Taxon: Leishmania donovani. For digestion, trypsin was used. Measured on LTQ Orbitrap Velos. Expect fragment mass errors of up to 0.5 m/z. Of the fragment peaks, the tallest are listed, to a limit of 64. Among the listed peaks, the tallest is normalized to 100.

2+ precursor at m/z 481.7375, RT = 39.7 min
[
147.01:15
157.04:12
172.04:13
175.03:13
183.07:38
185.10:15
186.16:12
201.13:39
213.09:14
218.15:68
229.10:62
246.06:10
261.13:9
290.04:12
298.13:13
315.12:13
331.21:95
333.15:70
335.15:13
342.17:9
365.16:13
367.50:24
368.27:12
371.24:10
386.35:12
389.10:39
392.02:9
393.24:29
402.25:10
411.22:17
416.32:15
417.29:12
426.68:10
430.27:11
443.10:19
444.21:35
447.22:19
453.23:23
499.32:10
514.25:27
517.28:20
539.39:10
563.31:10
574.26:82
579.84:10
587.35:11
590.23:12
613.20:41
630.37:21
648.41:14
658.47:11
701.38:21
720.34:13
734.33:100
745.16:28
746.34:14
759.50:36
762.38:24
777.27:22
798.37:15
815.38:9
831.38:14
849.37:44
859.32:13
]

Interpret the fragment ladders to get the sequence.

The precursor m/z of 481.7375 at charge 2+ translates to a neutral mass of 961.460 Da.

We read the y series from the C-terminus, starting from water plus a proton (19.018):
y1 147.01: +127.99 = K/Q
y2 218.15: +71.14 = A
y3 333.15: +115.00 = D
y5 574.26: +241.11 = a gap consistent with K/Q + L/I
y6 734.33: +160.07 = C(+57.02)
y7 849.37: +115.04 = D
Subtract the last y ion from the whole peptide (MH+): 113.10 = L/I

b-ion series, N-terminus onward, starting at 1.007 (a proton):
b2 229.10: +228.09 = a gap consistent with D + L/I, or E + V, or M + P, or N + N
b3 389.10: +160.00 = C(+57.02)

So far the sequence reads LDC[+57.0215]<241.11>DA(K/Q), with masses in place of the unread parts. Each L may be isoleucine.

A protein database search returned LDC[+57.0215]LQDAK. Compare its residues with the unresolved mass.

LQ weighs 241.143, for the gap of 241.11.
Total: 961.454 Da calculated, 961.460 Da from the precursor.

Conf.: very high
Peaks accounted for:
- y6, 734.33
- y5, 574.26
- y3, 333.15
- y2, 218.15
- b2, 229.10
- y7, 849.37
- b5-NH3, 613.20
- b3, 389.10
- a2, 201.13
- y4-NH3, 444.21
- b7-H2O, 798.37
- y1, 147.01
- y7-H2O, 831.38
- y3-H2O, 315.12